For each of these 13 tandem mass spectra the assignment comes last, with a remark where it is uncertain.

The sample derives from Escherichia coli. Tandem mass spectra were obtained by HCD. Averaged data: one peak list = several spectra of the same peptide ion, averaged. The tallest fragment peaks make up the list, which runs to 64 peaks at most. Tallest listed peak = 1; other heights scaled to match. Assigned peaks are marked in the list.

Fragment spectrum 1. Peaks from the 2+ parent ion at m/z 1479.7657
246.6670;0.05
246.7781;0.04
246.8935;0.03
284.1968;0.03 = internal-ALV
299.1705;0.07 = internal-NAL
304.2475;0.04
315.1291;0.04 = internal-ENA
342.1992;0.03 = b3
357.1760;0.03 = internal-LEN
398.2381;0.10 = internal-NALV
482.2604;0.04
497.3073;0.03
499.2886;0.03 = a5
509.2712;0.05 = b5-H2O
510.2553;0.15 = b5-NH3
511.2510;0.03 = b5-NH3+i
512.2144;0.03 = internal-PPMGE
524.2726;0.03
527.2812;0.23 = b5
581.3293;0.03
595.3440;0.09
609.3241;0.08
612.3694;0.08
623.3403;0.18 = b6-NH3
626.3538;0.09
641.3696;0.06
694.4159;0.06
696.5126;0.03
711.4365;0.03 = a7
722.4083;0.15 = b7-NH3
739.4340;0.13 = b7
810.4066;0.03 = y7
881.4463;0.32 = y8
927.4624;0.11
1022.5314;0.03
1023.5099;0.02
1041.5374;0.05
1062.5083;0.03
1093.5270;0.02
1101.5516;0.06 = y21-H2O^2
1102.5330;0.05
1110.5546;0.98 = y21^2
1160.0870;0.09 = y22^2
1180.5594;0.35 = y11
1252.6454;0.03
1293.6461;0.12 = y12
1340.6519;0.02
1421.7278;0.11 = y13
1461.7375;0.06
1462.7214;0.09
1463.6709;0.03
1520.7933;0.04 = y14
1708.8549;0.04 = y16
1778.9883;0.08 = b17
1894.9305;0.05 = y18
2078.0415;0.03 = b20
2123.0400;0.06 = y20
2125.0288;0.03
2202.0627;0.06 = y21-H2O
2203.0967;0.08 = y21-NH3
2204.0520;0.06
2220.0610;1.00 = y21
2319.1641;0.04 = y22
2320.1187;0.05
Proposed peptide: VLENALVPPMGESTVKLPSDAGSNITYR
Confidence in the match: fairly confident, 90%
Other possibilities: nothing close

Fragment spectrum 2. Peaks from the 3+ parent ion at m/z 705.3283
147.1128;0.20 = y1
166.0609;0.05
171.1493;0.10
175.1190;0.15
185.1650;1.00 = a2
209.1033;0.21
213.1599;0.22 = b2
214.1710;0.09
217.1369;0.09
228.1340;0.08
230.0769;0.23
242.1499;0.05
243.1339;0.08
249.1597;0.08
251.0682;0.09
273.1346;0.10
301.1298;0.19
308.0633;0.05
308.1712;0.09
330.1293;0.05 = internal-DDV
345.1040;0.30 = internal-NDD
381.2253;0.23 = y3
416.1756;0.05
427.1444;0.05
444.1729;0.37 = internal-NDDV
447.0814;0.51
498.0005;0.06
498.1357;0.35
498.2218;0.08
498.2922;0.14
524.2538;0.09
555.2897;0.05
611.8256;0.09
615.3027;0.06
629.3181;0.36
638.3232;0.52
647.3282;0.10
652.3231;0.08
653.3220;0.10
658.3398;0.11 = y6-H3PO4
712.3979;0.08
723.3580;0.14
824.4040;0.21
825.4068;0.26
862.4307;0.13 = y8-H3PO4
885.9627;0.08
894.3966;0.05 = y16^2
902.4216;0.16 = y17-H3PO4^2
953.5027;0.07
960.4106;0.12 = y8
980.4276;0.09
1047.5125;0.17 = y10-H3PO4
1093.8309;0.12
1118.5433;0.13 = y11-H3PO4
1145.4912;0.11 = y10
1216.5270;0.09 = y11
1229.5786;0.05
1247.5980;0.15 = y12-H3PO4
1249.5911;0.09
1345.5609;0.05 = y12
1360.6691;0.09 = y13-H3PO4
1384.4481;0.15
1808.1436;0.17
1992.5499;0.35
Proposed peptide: VINDDVIEAGQGFGT[Phospho]HPHK
Confidence in the match: confident, 99%
Other possibilities: nothing close

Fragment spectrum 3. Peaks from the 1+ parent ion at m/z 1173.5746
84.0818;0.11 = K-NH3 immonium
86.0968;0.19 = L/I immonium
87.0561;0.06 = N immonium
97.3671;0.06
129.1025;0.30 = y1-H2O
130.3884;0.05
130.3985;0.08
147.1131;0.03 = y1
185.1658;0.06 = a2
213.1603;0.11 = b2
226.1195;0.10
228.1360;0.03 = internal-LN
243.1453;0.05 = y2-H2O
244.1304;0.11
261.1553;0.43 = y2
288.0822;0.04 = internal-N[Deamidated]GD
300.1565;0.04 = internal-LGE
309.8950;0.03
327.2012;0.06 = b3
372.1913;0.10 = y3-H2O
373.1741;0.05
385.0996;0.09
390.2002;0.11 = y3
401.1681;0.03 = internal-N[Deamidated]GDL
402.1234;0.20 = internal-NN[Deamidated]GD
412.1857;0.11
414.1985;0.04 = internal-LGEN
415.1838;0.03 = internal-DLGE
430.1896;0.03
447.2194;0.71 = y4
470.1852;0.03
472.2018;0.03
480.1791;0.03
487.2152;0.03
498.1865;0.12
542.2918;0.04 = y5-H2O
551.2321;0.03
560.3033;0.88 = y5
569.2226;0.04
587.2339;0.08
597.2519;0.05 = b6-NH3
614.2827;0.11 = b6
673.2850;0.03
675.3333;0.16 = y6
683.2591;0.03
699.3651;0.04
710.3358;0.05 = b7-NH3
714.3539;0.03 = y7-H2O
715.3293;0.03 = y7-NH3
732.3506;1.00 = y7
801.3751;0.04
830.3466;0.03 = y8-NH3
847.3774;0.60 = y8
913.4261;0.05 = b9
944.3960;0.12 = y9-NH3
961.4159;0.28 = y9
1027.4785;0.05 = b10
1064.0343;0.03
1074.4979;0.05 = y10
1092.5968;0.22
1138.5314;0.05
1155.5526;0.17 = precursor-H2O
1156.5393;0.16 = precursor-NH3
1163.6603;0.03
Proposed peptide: VLNN[Deamidated]GDLGENK
Confidence in the match: confident, 99%
Other possibilities: nothing close

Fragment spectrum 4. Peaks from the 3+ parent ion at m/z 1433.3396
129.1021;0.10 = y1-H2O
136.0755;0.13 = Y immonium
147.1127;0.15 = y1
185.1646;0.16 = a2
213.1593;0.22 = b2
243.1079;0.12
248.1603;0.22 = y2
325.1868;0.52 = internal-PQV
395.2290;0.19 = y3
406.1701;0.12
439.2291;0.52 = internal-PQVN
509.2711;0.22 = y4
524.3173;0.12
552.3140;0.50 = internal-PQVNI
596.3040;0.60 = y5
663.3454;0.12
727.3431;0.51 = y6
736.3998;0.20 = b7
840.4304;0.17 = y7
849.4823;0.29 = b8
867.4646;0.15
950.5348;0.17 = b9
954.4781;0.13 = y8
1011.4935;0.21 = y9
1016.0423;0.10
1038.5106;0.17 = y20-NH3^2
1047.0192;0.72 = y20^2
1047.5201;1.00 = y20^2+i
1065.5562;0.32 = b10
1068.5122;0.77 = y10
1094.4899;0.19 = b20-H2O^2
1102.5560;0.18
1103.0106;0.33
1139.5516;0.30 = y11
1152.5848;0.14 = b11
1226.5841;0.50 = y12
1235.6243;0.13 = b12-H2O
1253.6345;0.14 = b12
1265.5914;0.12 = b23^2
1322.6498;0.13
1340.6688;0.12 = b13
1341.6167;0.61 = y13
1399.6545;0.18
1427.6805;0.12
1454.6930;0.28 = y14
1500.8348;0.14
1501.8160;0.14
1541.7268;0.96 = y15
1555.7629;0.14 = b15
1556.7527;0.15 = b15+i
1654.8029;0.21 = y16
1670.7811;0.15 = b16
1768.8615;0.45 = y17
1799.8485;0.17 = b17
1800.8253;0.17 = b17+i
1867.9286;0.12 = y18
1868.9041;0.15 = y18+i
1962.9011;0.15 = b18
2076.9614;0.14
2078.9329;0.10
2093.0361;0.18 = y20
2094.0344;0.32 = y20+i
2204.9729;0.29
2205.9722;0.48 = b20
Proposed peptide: VILTGDHITDSTSSQDEYN[Deamidated]QPQVNISLDSAGGNIMSNFTK
Confidence in the match: fairly confident, 95%
Other possibilities: nothing close

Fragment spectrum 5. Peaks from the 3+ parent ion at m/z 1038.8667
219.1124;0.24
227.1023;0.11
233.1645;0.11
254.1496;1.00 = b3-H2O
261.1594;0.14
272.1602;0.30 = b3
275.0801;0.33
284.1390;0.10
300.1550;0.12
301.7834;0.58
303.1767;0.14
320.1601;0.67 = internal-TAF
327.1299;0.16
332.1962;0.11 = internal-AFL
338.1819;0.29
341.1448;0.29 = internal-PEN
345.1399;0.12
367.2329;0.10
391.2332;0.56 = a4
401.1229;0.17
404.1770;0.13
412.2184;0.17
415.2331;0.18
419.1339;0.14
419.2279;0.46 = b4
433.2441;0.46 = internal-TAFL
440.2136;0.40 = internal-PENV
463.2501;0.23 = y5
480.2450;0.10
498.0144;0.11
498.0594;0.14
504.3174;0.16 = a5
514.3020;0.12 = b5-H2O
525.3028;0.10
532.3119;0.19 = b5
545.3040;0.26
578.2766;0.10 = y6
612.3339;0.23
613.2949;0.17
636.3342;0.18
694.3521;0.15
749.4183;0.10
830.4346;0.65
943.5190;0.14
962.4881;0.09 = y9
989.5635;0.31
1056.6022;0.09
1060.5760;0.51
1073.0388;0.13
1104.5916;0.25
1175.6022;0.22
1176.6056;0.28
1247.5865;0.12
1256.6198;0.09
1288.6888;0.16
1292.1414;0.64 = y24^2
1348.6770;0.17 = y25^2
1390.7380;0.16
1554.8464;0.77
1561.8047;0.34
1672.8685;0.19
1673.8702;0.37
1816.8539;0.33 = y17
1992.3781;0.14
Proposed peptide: VTAFLPENVLTIGGQFQHAELRDDSATGK
Confidence in the match: fairly confident, 90%
Other possibilities: nothing close

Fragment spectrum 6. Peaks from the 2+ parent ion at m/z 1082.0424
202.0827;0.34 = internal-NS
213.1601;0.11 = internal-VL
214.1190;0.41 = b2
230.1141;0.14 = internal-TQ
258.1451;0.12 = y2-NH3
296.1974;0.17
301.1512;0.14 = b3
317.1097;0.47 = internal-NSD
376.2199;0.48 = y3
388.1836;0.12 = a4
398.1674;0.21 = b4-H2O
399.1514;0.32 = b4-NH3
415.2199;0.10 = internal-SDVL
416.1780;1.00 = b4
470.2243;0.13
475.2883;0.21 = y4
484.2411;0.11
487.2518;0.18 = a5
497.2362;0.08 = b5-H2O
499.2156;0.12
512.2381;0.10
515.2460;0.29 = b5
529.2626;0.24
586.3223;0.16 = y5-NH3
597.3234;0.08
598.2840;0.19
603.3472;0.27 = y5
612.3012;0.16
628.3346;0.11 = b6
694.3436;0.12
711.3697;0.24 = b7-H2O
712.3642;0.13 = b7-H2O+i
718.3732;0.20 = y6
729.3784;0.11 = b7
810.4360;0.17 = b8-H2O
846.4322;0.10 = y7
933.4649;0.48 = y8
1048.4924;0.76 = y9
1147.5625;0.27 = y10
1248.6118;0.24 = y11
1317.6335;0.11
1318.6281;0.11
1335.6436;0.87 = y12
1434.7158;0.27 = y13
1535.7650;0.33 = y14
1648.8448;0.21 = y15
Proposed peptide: VNSDVLTVSTVN[Deamidated]SQDQVTQK
Confidence in the match: confident, 99%
Other possibilities: nothing close

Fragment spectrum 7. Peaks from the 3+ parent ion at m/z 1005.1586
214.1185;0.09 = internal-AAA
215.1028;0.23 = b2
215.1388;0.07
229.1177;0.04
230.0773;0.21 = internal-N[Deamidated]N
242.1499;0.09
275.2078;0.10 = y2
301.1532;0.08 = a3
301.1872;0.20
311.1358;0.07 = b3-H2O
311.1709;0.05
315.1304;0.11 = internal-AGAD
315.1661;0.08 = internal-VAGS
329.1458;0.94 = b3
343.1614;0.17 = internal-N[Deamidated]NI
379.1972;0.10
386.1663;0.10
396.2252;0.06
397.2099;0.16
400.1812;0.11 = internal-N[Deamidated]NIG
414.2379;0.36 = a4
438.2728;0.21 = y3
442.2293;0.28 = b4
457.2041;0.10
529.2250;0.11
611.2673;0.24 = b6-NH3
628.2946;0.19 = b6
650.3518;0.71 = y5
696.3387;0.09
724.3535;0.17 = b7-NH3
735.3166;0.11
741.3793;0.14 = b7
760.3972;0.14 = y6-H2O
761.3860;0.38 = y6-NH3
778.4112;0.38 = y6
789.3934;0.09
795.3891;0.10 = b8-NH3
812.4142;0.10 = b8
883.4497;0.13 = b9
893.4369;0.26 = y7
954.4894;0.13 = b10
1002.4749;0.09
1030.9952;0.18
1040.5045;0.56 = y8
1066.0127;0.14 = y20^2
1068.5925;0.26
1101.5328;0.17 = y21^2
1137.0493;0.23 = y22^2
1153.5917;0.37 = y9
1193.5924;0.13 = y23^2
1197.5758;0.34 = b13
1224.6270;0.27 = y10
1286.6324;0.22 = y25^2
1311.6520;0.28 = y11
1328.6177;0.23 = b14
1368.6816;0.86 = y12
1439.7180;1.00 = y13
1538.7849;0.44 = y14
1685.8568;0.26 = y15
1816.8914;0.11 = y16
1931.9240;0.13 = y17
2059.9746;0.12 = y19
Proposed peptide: VN[Deamidated]NIGEIAAAGADMFVAGSAIFDQPDYKK
Confidence in the match: leaning, 70%
Other possibilities: VNN[Deamidated]IGEIAAAGADMFVAGSAIFDQPDYKK (doubtful, 25%)
These differ only in where the modification sits.

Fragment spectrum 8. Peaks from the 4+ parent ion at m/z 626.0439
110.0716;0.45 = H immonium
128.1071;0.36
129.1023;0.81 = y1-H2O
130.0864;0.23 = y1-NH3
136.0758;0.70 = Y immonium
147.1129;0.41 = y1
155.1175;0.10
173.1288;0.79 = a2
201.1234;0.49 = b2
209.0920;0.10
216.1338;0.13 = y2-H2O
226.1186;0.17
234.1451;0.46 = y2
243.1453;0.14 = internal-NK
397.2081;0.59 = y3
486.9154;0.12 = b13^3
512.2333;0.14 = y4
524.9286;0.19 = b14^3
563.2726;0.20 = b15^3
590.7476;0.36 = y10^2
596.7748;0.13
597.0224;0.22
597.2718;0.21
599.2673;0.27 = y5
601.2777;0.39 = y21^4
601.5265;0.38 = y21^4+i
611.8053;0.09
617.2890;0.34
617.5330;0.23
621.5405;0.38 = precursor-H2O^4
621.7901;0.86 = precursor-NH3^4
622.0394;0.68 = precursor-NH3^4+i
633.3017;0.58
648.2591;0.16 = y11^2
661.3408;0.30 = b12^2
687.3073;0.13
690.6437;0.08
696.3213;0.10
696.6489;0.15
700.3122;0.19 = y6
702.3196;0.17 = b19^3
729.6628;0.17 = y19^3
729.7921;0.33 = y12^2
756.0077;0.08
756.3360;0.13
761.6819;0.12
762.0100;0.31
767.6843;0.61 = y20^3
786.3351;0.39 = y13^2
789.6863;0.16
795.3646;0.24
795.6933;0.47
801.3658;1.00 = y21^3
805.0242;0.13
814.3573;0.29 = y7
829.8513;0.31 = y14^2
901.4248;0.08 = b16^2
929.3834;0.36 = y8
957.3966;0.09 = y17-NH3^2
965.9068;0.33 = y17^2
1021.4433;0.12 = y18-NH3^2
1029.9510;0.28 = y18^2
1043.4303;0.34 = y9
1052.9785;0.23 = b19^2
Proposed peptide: VTNKKGNTSLYDHNDNTSDYSK
Confidence in the match: confident, 99%
Other possibilities: nothing close

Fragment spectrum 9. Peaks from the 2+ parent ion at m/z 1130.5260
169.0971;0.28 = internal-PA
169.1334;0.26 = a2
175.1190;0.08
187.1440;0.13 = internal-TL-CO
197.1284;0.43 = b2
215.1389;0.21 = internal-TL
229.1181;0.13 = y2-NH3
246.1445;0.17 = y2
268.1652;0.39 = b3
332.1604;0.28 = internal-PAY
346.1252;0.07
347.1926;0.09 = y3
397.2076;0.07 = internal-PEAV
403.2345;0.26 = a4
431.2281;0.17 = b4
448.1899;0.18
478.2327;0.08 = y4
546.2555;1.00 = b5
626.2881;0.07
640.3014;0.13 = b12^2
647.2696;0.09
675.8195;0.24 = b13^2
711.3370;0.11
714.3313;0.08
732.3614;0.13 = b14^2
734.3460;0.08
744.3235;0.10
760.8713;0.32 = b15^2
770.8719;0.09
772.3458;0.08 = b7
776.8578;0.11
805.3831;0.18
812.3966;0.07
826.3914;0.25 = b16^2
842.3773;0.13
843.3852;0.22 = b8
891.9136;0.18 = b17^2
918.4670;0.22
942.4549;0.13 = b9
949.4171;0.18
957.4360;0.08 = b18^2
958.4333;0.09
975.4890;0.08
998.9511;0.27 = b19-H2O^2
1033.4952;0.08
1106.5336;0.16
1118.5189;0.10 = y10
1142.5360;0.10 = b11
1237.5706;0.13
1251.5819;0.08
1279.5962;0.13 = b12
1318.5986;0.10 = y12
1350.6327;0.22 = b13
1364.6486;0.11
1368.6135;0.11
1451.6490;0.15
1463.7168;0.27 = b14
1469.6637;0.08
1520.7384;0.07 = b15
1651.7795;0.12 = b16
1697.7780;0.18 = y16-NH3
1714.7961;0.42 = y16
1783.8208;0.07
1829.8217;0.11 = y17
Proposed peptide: VPAYDPEAVAEHAIGMMMTLN
Confidence in the match: confident, 98%
Other possibilities: nothing close

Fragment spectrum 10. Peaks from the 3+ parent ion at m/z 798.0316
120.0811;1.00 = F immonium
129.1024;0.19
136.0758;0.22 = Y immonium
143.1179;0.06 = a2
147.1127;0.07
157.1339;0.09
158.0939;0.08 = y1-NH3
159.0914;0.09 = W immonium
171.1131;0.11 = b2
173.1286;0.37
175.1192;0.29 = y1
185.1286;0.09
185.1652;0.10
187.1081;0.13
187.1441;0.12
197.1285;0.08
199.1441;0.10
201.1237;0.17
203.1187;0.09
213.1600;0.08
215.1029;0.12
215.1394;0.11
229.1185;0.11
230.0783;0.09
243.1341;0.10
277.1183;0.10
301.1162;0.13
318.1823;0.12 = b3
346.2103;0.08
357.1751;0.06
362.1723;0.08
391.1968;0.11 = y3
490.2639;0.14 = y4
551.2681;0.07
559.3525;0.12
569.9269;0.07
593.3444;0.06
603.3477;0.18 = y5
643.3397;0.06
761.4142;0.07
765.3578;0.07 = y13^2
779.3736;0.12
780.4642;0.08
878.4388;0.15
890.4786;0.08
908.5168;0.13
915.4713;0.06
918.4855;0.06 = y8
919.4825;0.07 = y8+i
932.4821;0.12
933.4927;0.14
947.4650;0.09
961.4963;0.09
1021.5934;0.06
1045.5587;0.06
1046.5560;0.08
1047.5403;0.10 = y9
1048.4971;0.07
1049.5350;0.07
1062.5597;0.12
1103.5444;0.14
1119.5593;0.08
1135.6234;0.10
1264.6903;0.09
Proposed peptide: VAFM[Oxidation]PWN[Deamidated]GYN[Deamidated]FEDSILVSER
Confidence in the match: fairly confident, 85%
Other possibilities: nothing close

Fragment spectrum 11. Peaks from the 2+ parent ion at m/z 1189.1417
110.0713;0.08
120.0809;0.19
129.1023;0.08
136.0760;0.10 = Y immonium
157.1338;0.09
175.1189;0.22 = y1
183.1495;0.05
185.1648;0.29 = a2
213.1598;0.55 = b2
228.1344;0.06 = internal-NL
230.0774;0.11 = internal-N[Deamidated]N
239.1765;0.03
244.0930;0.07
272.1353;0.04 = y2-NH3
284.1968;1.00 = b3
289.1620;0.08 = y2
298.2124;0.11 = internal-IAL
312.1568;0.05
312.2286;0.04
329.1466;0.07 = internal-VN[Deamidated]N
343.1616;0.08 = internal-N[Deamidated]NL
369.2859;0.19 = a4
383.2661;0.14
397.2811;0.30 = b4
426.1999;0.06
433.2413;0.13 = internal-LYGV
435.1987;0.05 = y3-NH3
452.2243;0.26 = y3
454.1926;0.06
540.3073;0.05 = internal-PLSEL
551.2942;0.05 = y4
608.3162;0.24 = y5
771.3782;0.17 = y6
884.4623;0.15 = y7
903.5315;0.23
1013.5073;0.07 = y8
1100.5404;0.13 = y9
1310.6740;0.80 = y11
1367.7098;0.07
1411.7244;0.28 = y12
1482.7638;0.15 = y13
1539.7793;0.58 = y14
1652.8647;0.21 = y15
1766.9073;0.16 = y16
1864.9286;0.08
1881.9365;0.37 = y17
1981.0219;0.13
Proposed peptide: VIALVN[Deamidated]NLGATPLSELYGVYNR
Confidence in the match: fairly confident, 90%
Other possibilities: VIALVNN[Deamidated]LGATPLSELYGVYNR (doubtful, 5%)
These differ only in where the modification sits.

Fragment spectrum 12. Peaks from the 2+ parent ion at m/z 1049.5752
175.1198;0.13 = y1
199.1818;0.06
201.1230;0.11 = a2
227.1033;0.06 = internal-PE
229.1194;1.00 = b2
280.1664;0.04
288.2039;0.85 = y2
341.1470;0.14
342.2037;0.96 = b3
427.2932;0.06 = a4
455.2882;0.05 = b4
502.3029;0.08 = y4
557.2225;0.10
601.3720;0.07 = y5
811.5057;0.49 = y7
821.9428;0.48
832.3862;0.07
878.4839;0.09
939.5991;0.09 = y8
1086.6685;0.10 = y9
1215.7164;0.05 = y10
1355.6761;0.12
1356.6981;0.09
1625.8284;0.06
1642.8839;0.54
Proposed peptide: VELLPEN[Deamidated]SEFKPIVVDLR
Confidence in the match: confident, 99%
Other possibilities: nothing close

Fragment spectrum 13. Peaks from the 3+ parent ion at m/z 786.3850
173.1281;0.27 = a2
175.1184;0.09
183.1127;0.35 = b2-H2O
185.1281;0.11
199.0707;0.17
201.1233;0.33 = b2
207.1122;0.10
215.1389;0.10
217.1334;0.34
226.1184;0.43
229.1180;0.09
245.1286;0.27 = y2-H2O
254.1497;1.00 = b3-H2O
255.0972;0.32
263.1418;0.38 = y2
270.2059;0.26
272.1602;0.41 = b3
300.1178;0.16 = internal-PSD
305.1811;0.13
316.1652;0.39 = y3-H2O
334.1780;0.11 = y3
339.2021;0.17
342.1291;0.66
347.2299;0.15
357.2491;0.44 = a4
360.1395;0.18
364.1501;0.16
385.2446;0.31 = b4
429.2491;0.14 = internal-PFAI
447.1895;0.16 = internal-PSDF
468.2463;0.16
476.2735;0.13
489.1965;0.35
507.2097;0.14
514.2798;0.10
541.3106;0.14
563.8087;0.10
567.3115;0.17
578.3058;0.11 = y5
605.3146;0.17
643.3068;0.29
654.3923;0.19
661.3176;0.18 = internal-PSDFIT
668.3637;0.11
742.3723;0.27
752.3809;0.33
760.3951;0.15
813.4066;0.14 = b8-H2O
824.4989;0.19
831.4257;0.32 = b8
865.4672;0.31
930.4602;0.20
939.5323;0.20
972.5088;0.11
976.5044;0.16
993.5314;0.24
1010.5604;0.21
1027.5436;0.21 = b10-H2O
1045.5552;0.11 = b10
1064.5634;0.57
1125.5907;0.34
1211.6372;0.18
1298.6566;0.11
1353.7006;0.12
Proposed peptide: VTAIPSDFITVASTESC[Carbamidomethyl]PFAIM
Confidence in the match: fairly confident, 90%
Other possibilities: nothing close